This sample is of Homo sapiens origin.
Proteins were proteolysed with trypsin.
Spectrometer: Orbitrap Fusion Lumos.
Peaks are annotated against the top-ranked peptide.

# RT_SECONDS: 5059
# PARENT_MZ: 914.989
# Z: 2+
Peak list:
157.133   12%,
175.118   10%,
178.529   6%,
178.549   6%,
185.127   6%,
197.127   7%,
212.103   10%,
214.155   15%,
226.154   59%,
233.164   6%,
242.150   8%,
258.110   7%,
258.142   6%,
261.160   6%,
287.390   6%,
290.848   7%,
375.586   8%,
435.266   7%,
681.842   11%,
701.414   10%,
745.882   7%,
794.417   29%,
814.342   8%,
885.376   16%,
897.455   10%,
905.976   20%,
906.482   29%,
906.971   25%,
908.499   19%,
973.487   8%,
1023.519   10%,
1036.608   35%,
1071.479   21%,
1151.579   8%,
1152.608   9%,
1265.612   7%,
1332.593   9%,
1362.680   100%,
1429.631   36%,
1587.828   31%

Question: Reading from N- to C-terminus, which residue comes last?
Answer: Arginine (R)

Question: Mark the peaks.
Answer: 175.12 is y1; 212.10 is int PN; 214.16 is a2; 226.15 is int PK; 233.16 is int LF-28; 242.15 is b2; 261.16 is int LF; 435.27 is y3; 681.84 is y11^2; 745.88 is y12^2; 794.42 is y13^2; 905.98 is prec-18^2; 906.48 is prec-17^2; 908.50 is y7; 1023.52 is y8; 1151.58 is y9; 1265.61 is y10; 1362.68 is y11; 1587.83 is y13

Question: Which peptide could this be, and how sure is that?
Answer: QLPKPNQDTMQILFR - 0.99

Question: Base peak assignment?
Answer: m/z 1362.680 is assigned as y11, that is, the last 11 residues (PNQDTMQILFR), charge 1+.

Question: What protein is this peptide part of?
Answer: Rho GTPase-activating protein 12 (ARHGAP12, Q8IWW6), residues 771 to 785.

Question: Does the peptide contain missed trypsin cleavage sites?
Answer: None were missed.